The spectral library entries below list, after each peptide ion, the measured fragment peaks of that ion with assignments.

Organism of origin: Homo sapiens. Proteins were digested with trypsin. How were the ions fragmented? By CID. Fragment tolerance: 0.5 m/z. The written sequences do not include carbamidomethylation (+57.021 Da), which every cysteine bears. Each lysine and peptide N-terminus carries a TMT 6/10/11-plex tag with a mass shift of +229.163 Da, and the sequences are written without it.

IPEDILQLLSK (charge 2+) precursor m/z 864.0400
315.23,141 (a1);342.05,53
343.12,339 (b1);376.23,184 (y1)
461.22,61;463.25,206 (y2)
505.03,77;523.11,64
569.16,55 (b3);576.31,164 (y3)
602.28,91;683.47,59
684.25,383 (b4);689.25,141 (y4)
690.21,81 (y4 isotope);692.77,94 (y10++)
767.29,58;788.75,58
797.69,140;805.68,54
816.28,55;817.39,116 (y5)
819.13,72;827.01,56
832.00,52;833.24,67
843.49,51;846.21,233
847.62,78;849.29,112
850.21,93;851.89,71
852.58,89;854.97,204 (prec-H2O++)
897.19,61;900.63,131
906.06,53;910.10,80
922.46,53;930.43,133 (y6)
931.56,53 (y6 isotope);961.30,72
970.13,63;979.62,52
983.54,102;987.63,60
989.46,54;994.57,79
1017.31,53;1027.10,67
1038.58,99 (b7);1043.63,325 (y7)
1044.63,64 (y7 isotope);1077.81,123
1086.57,61;1107.68,82
1108.49,52;1151.66,77 (b8)
1158.59,53 (y8);1264.65,88 (b9)
1351.72,55 (b10);1384.82,1000 (y10)
1385.88,266 (y10 isotope);1571.96,67
Estimated probability: 99%